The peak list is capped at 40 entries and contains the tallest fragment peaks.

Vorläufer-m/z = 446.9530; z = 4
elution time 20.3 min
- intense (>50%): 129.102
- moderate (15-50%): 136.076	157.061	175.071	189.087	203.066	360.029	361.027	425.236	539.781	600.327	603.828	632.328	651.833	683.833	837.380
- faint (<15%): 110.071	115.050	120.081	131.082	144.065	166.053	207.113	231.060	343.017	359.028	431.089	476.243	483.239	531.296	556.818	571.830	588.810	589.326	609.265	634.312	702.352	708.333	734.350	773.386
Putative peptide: SDDTCSDEKIRM[Oxidation]NRV
How sure: 90%
Chemical formula: C68H117N23O29S2
Precursor mass error: -0.0 ppm
Explained intensity: 29%
Bonds covered: 6 of 14
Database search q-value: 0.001
Source protein: Transitional endoplasmic reticulum ATPase (VCP, P55072)
Residues: 73-87
Protein's organism: Homo sapiens
Measured neutral mass: 1783.783 Da
Order taken from the database: S1-D2, E8-V15
Marked peaks: 175.071 a2, 203.066 b2, 531.296 y8++, 588.810 y9++, 600.327 y10-CH4SO++, 632.328 y10++, 651.833 y11-CH4SO++, 683.833 y11++, 702.352 y12-CH4SO++, 734.350 y12++

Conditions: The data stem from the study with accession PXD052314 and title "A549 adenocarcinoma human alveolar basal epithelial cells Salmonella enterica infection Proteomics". The study covers Escherichia coli and Homo sapiens. Sample conditions: strain: A549; material: cells. Peptides analyzed as is, no protease digest. Fragmentation was carried out by HCD, with Orbitrap Exploris 480 as the instrument.